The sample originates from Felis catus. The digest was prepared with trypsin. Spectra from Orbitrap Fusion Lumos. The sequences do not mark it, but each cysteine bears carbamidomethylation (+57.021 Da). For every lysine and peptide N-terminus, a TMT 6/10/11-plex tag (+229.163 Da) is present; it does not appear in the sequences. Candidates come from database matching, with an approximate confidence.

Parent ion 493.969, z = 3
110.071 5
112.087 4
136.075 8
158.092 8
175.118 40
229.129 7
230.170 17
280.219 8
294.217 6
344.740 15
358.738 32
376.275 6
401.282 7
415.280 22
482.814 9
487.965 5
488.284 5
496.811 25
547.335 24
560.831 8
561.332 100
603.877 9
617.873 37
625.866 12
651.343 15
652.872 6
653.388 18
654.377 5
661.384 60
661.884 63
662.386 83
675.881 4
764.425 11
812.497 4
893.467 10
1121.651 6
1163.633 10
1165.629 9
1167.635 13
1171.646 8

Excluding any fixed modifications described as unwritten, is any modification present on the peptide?
No modifications to list.

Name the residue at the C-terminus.
Arginine, symbol R.

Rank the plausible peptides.
KEIYELAR
Confidence: very high
Also possible: none

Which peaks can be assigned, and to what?
561.332: b5 2+, 175.118: y1, 617.873: b6 2+, 358.738: b2 2+, 496.811: b4 2+, 415.280: b3 2+, 653.388: b7 2+, 230.170: tag ion, 651.343: y5, 764.425: y6, 893.467: y7, 136.075: immonium Y, 158.092: y1-NH3, 229.129: y2-NH3, 1121.651: b5, 294.217: b1 2+, 487.965: precursor-H2O 3+, 488.284: y4, 112.087: immonium R-NH3

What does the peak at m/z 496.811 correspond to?
m/z 496.811 is labelled b4 2+, which refers to the first 4 residues (KEIY), charge 2+.

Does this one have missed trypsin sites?
After K1; 1 in total.